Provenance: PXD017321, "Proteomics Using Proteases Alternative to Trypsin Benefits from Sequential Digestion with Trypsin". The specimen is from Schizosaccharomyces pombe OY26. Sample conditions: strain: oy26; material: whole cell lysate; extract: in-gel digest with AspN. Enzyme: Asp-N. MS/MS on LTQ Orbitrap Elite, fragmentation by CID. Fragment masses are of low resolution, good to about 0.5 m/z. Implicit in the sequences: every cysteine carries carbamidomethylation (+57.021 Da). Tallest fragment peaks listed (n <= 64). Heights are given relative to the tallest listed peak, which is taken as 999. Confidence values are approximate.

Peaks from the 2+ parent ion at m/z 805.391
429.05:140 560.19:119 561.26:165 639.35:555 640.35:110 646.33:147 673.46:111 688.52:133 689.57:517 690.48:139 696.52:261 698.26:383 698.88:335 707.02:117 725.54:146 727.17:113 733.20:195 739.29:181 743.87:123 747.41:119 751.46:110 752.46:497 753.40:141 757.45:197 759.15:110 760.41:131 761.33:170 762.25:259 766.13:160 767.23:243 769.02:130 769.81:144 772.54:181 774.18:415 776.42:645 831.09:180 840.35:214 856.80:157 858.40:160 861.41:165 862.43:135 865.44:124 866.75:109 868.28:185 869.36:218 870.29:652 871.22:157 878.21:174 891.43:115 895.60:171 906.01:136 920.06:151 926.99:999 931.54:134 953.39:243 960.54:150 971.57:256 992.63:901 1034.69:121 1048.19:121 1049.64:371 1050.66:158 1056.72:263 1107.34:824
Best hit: DVSN(deam)GSPSIITNKNY
Reliability: 85%
Other candidates: something unlisted (prob. 15%)
Molecular formula: C68H108N18O27
Intensity explained: 20%
Backbone bonds with an ion: 5 of 14
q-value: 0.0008
From protein: 3-isopropylmalate dehydratase (leu2, O14289)
Location: 481-495
Ions assigned: 561.26 (b6) | 639.35 (y5) | 698.26 (y13 2+) | 752.46 (y6) | 753.40 (y6 13C) | 840.35 (b9-H2O) | 858.40 (b9) | 865.44 (y7) | 971.57 (b10) | 1049.64 (y9) | 1050.66 (y9 13C)